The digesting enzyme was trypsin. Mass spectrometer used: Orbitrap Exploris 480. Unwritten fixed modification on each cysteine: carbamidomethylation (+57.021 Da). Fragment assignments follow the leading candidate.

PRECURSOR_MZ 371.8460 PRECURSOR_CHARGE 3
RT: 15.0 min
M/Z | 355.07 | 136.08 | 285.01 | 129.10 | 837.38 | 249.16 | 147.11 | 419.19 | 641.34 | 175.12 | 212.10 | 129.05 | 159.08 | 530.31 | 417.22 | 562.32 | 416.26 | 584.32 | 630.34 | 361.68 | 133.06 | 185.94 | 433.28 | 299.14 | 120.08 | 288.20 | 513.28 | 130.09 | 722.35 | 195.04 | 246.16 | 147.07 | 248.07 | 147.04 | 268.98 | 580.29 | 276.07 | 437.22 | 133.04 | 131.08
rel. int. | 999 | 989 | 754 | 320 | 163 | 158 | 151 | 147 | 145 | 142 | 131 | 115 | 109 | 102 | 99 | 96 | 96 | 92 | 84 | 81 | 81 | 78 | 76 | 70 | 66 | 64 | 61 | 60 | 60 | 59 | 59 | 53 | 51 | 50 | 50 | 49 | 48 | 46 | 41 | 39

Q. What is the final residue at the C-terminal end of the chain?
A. Lysine, K.

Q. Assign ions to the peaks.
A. 129.10 is y1-H2O | 130.09 is y1-NH3 | 133.04 is imm. C(cam) | 136.08 is imm. Y | 147.11 is y1 | 249.16 is a2 | 361.68 is y6 2+ | 419.19 is y7 2+ | 433.28 is y4 | 562.32 is y5 | 722.35 is y6 | 837.38 is y7

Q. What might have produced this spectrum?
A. YLDCEGTKK, 0.99